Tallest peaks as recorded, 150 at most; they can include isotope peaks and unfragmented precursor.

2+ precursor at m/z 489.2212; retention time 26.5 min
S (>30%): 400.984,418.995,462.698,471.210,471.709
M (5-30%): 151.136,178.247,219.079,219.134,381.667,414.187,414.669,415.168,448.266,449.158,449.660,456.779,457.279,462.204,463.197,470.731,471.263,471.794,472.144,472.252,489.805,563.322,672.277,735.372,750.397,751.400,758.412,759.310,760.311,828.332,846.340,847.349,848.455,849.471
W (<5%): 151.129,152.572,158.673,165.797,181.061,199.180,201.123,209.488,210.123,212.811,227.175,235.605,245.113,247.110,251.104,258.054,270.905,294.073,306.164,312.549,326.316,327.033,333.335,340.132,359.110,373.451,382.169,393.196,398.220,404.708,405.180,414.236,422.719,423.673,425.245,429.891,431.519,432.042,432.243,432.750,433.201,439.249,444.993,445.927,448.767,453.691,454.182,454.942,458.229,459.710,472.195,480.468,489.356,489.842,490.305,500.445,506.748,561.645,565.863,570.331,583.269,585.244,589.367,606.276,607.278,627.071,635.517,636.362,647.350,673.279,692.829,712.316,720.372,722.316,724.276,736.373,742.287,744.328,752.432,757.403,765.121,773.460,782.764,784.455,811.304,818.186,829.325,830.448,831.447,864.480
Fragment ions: [(219.13, "y2+ +SL"), (306.16, "y3+ +S"), (393.20, "y4+ +S"), (585.24, "b5+"), (672.28, "b6+ +S"), (759.31, "b7+ +S"), (846.34, "b8+ +S"), (201.12, "y2-H2O+"), (340.13, "b3-NH3+"), (742.29, "b7-NH3+"), (828.33, "b8-H2O+"), (673.28, "b6+ isotope"), (760.31, "b7+ isotope"), (847.35, "b8+ isotope")]
Rank 1: QPMNNSSSL
Conf.: 99%
Also possible: n/a
Modified residues: none; Elemental formula: C38H64N12O16S; Calculated mass: 976.4284 Da; Precursor mass error: -0.6 ppm; Matched intensity: 13%; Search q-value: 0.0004; From protein: AT-rich interactive domain-containing protein 1B (ARID1B, Q8NFD5); Precursor neutral mass: 976.428 Da; Residues whose order the peaks leave open: Q1-N5

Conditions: Sample organism: Homo sapiens. Experimental condition: material: CD34-enriched hematopoietic progenitor cells from mobilized blood; clinical group: benign (no hematological malignancy); extract: HLA class I peptides (W6/32 immunoaffinity); method: nano-LC-MS/MS, Orbitrap Fusion Lumos, CID, positive. The analysis was done without digesting the sample with a protease. Fragmentation by CID.